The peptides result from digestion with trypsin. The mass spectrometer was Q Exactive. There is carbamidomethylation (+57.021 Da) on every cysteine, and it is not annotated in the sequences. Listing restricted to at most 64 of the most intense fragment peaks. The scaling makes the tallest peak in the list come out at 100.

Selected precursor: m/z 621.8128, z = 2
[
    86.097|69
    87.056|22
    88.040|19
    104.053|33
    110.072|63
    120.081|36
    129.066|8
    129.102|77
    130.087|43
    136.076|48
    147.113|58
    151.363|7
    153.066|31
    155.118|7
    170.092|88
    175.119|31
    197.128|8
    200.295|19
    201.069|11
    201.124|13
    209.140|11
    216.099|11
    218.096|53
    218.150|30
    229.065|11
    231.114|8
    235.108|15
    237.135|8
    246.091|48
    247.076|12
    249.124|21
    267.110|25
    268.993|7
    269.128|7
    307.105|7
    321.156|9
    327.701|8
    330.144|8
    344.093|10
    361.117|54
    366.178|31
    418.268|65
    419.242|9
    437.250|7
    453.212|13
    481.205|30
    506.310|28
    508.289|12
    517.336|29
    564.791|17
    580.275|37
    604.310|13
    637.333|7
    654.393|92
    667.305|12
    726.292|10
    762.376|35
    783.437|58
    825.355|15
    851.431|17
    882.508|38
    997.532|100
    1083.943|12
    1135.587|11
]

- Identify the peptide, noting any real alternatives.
  NMDVEHVSLAK 99%

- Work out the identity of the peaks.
  147.113 y1, 218.150 y2, 418.268 y4, 517.336 y5, 654.393 y6, 327.701 y6²⁺, 783.437 y7, 882.508 y8, 997.532 y9, 564.791 y10²⁺, 246.091 b2, 361.117 b3, 726.292 b6, 825.355 b7, 129.102 y1-H2O, 130.087 y1-NH3, 201.124 y2-NH3, 229.065 b2-NH3, 344.093 b3-NH3, 87.056 a1, 218.096 a2, 209.140 int. HV-CO, 237.135 int. HV, 247.076 int. MD, 267.110 int. EH, 366.178 int. VEH, 437.250 int. HVSL, 453.212 int. EHVS, 481.205 int. DVEH, 86.097 L/I immonium, 88.040 D immonium, 104.053 M immonium, 110.072 H immonium

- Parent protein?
  Coenzyme A biosynthesis bifunctional protein CoaBC (coaBC, A0A0B7GVH2, Treponema phagedenis), residues 69 to 79.

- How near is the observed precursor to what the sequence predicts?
  Taking 621.8110 as the calculated m/z, the error equals +2.9 ppm.